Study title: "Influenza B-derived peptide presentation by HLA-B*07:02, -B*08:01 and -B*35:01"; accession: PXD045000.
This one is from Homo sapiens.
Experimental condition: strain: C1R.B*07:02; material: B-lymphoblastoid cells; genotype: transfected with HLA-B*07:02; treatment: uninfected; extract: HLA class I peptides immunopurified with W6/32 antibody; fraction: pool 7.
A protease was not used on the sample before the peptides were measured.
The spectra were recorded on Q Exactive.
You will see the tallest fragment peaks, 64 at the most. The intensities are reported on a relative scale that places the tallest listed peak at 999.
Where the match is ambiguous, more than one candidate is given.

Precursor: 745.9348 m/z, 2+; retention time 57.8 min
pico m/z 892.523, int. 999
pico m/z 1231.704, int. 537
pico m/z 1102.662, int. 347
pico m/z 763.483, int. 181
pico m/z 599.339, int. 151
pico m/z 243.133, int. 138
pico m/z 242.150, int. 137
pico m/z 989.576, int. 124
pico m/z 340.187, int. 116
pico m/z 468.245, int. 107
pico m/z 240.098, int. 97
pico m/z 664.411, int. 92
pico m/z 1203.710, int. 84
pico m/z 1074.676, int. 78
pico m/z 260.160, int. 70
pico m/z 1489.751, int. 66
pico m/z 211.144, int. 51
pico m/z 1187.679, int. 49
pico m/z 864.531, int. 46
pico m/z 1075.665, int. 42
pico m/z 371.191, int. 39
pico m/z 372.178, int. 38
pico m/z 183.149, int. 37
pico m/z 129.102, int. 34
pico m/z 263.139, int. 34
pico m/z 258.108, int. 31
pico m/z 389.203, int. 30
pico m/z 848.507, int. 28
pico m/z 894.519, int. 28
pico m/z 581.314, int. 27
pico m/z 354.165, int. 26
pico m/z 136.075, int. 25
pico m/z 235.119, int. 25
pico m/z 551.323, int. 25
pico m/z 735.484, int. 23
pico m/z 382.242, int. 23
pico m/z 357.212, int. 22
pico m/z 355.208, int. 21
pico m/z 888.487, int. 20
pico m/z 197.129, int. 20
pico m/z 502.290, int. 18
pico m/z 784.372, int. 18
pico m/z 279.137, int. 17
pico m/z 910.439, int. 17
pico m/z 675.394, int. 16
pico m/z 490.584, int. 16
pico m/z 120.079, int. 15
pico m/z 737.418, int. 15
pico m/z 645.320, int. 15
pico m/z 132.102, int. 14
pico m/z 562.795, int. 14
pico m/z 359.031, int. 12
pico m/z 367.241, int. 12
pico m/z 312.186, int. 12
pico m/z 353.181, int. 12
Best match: TPRPVIVEPLEQL (prob. 0.99)
Mods: none
Molecular formula: C68H115N17O20
Matched intensity: 84%
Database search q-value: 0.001
Protein: Splicing factor, proline- and glutamine-rich (SFPQ, P23246)
Matched peaks: {"y1": 132.102, "internal PL-CO": 183.149, "internal PV": 197.129, "internal PL": 211.144, "internal EQ-H2O": 240.098, "y2-H2O": 242.150, "y2-NH3": 243.133, "internal EQ": 258.108, "y2": 260.160, "internal EPL": 340.187, "b3": 355.208, "y3-H2O": 371.191, "y3-NH3": 372.178, "b7 2+": 382.242, "y3": 389.203, "internal PLEQ": 468.245, "y4": 502.290, "b5": 551.323, "y5": 599.339, "b6": 664.411, "a7": 735.484, "prec-NH3 2+": 737.418, "b7": 763.483, "a8": 864.531, "b8": 892.523, "b9": 989.576, "b10": 1102.662, "a11": 1203.710, "b11": 1231.704}